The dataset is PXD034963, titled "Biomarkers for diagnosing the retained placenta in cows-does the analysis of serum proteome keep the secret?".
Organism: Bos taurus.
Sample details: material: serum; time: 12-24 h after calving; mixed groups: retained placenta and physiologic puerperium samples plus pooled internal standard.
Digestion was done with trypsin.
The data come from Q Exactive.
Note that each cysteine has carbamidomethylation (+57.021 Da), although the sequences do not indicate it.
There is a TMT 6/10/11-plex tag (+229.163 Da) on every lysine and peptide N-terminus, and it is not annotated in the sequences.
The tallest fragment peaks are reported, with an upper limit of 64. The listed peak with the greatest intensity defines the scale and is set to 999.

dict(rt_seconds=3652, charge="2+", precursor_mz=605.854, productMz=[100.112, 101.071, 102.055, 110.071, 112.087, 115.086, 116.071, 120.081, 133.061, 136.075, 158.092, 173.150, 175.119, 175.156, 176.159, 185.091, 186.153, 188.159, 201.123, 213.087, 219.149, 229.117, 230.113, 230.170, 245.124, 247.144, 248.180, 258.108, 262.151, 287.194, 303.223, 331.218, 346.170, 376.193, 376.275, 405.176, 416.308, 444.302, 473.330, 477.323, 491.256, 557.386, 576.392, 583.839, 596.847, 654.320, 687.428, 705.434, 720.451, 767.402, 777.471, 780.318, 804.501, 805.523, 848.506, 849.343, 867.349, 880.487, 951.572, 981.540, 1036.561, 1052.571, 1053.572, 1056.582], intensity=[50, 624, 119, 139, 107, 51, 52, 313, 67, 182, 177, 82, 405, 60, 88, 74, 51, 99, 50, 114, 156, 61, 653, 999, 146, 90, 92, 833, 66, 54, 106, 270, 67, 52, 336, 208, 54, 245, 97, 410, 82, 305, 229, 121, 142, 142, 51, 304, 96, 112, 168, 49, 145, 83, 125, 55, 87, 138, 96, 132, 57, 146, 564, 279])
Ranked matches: {"TLIYGATSR": 0.99}
Modifications: only the fixed ones
Formula: C51[13C]4H92N13[15N]O16
Calculated monoisotopic mass: 1209.6920 Da
Matched intensity: 41%
Bonds covered: 8 of 8
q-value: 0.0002
Neutral mass: 1209.693 Da
Order taken from the database: none
Ion assignments: Imm-R-NH3 = 112.087, Imm-Y = 136.075, y1-NH3 = 158.092, y1 = 175.119, internal GAT = 230.113, whole tag = 230.170, y2-NH3 = 245.124, y2 = 262.151, a1 = 303.223, b1 = 331.218, y3-NH3 = 346.170, a2 = 416.308, b2 = 444.302, y5 = 491.256, b3 = 557.386, prec-H2O^2+ = 596.847, y6 = 654.320, b4 = 720.451, y7 = 767.402, b5 = 777.471, b6 = 848.506, y8 = 880.487